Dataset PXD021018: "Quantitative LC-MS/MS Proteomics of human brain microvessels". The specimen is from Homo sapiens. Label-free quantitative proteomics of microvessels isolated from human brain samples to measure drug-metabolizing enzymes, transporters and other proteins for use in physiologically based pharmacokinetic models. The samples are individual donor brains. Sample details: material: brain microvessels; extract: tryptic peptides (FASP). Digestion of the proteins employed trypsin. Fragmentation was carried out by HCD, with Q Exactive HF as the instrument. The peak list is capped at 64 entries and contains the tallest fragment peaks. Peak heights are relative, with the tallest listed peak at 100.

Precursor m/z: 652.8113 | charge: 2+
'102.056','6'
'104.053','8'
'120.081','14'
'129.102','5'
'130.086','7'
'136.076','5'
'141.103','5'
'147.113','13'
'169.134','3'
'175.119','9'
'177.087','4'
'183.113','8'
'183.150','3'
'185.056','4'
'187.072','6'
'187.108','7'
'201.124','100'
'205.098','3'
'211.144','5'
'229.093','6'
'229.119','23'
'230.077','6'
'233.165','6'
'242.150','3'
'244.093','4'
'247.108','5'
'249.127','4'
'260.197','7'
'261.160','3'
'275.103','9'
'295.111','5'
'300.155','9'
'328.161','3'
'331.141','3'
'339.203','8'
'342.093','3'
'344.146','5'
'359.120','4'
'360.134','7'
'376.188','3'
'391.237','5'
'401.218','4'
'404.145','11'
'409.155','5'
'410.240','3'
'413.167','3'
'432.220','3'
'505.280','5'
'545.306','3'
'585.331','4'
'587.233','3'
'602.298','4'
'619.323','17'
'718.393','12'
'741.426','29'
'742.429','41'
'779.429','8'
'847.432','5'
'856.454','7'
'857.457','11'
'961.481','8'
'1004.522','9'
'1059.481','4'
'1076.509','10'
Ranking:
1. DLDNEVNNMLK (very high, 99%)
Error: +0.2 ppm; Bonds covered: 9 of 10; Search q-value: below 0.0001; Cleavage: one end was not made by the enzyme
Peak assignments:
y1 147.11
y2 260.20
y3 391.24
y4 505.28
y5 619.32
y6 718.39
y7 847.43
y8 961.48
y9 1076.51
b2 229.12
b3 344.15
b5 587.23
y1-H2O 129.10
y1-NH3 130.09
y5-NH3 602.30
y9-NH3 1059.48
a2 201.12
internal-NN 229.09
internal-DN 230.08
internal-NE 244.09
internal-VNN 328.16
internal-DNE 359.12
internal-NNM 360.13
immonium E 102.06
immonium M 104.05